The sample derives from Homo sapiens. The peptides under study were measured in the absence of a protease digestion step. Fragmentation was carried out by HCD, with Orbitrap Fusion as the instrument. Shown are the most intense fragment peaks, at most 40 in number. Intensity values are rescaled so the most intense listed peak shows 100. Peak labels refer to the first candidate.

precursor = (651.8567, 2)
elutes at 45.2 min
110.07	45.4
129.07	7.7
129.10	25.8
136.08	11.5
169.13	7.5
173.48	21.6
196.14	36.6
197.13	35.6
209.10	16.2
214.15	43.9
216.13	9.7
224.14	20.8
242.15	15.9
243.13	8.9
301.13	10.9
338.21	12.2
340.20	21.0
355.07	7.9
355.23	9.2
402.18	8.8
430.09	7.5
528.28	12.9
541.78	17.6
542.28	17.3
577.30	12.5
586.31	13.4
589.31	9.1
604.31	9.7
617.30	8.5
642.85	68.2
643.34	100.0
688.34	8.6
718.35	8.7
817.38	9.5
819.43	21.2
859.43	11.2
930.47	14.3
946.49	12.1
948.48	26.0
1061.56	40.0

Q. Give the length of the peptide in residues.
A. 11 residues.

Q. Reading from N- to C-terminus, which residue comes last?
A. Residue: leucine or isoleucine (L/I).

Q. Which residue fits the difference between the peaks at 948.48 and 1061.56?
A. The residue mass of leucine or isoleucine (L/I) is 113.08, which matches the gap of 113.08.

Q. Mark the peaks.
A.
340.20  y3 +HAL
604.31  y5 +TY
819.43  y7 +SK
948.48  y8 +E
1061.56  y9 +L
242.15  b2 +QL
355.23  b3 +L
586.31  b10++
930.47  y8-H2O
224.14  b2-H2O
338.21  b3-NH3
946.49  b8-NH3
541.78  b9-H2O++
542.28  b9-NH3++
577.30  b10-H2O++
214.15  a2
642.85  parent-H2O++
643.34  parent-NH3++
209.10  int HA
216.13  int SK
243.13  int LE
301.13  int YH
402.18  int TYH
110.07  H immonium
136.08  Y immonium

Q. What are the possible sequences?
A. {"QLLESKTYHAL": "99%"}

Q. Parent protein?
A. 26S proteasome non-ATPase regulatory subunit 11 (PSMD11, O00231), residues 170 to 180.

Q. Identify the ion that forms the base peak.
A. The ion parent-NH3++ accounts for m/z 643.34: the whole peptide after loss of ammonia.

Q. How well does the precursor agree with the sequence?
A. Computed m/z 651.8563, giving +0.7 ppm error.